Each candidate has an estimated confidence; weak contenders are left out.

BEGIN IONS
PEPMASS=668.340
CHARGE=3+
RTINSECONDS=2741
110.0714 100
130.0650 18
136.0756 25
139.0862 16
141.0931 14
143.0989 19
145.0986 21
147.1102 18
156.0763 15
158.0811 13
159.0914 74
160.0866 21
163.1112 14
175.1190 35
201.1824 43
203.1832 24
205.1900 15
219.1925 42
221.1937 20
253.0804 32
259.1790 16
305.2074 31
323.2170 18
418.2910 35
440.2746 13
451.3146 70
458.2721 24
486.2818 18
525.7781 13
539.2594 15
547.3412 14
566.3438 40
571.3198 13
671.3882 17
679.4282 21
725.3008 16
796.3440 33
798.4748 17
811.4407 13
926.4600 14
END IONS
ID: HEETVEAWNDLLDK[iTRAQ8plex] (75%)
Precursor neutral mass: 2001.998 Da
Ions assigned: y1 = 451.31, y2 = 566.34, y3 = 679.43, b6 = 725.30, b7 = 796.34, imm(H) = 110.07, imm(W) = 159.09

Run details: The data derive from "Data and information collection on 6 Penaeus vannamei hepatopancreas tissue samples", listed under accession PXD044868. The sample analysed here came from Penaeus vannamei. Experimental condition: material: hepatopancreas; treatment: white spot syndrome virus infection; time: 12 h post infection. Digestion of the proteins employed trypsin. MS used: Q Exactive HF.